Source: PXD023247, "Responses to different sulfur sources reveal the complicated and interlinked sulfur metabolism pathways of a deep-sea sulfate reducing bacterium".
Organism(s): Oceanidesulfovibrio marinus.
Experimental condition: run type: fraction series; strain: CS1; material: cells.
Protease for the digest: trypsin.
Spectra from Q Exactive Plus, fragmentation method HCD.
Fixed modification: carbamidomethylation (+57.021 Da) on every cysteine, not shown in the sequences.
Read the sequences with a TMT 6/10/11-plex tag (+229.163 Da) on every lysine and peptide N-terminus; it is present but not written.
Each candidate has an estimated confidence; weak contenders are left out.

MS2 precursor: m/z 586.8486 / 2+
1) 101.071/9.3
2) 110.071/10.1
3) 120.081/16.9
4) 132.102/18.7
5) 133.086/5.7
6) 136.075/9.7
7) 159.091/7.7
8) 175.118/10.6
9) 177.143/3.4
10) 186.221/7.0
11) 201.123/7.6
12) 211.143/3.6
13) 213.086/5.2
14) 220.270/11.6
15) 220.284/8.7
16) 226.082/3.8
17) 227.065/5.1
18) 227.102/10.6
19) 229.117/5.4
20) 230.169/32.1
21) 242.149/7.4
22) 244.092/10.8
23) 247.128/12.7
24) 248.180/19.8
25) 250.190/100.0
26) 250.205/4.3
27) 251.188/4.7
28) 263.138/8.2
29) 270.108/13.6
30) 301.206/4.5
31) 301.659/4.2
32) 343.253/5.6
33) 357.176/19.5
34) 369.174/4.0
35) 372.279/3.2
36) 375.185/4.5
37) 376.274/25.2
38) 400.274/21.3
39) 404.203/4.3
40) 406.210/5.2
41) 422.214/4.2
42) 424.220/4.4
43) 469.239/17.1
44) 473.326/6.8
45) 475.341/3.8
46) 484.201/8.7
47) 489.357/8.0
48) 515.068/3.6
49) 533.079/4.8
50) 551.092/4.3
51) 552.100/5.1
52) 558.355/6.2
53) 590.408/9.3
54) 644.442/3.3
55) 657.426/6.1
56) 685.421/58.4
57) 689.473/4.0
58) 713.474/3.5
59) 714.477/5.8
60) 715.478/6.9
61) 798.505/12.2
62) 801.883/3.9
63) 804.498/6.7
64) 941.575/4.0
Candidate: AVWVIQDL (99%)
PTMs: only the fixed ones
Elemental formula: C53[13C]4H90N11[15N]O14
Calculated mass: 1171.6804 Da
Error: +1.9 ppm
Explained intensity: 33%
Bonds covered: 6 of 7
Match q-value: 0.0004
Species: Oceanidesulfovibrio marinus
Precursor neutral mass: 1171.683 Da
Matched peaks: 132.102 is y1 | 247.128 is y2 | 375.185 is y3 | 301.206 is b1 | 400.274 is b2 | 685.421 is b4 | 798.505 is b5 | 229.117 is y2-H2O | 357.176 is y3-H2O | 372.279 is a2 | 558.355 is a3 | 657.426 is a4 | 101.071 is immonium Q | 159.091 is immonium W | 230.169 is intact tag